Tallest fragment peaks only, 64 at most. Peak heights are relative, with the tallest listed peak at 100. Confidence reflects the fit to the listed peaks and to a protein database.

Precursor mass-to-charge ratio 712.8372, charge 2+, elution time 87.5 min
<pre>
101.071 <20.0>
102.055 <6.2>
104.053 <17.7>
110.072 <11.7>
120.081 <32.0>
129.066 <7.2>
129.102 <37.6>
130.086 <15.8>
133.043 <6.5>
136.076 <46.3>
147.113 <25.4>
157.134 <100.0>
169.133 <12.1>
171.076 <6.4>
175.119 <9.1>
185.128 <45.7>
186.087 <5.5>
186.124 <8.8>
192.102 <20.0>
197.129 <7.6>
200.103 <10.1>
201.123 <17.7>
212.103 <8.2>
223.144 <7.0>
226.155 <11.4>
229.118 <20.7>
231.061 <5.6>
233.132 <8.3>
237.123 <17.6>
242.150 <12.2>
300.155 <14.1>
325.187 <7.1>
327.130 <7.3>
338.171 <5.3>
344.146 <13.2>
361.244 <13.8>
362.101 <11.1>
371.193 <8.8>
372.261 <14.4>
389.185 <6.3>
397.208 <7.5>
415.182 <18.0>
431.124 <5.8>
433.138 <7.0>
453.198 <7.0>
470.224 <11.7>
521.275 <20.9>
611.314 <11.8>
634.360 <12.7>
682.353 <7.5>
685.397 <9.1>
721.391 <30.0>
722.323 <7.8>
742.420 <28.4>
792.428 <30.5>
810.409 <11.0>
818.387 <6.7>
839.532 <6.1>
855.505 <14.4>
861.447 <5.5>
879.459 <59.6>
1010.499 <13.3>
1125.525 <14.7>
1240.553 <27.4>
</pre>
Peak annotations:
- a_2, 157.134
- y_8, 879.459
- b_2, 185.128
- y_1-H2O, 129.102
- y_7, 792.428
- y_6, 721.391
- y_11, 1240.553
- y_1, 147.113
- y_4, 521.275
- int(LD), 229.118
- b_4, 415.182
- Imm-M, 104.053
- int(SL), 201.123
- y_1-NH3, 130.086
- y_10, 1125.525
- b_3, 300.155
- y_3, 361.244
- y_9, 1010.499
- int(LDD), 344.146
- y_5, 634.360
- int(DDM), 362.101
- Imm-C(cam), 133.043
- int(DD), 231.061
- y_8-H2O, 861.447
Candidate: ALDDMSASLC[Carbamidomethyl]TLK
Confidence: 90%
Close rivals: none close
Modified residues: carbamidomethylation on C10
Elemental formula: C58H101N15O22S2
Precursor error: -6.2 ppm
Share of listed intensity explained: 56%
Backbone bonds with an ion: 10 of 12
Protein: sphinganine-1-phosphate aldolase (sgpl1, A0A8C4EHV6)
Protein's organism: Dicentrarchus labrax
Order taken from the database: A1-L2, T11-L12

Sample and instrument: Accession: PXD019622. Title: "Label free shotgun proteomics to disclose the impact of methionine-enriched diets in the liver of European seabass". The sample originates from Dicentrarchus labrax. The sample: material: liver; time: 85 days of feeding. Cleavage enzyme: trypsin. For these measurements the instrument was Q Exactive.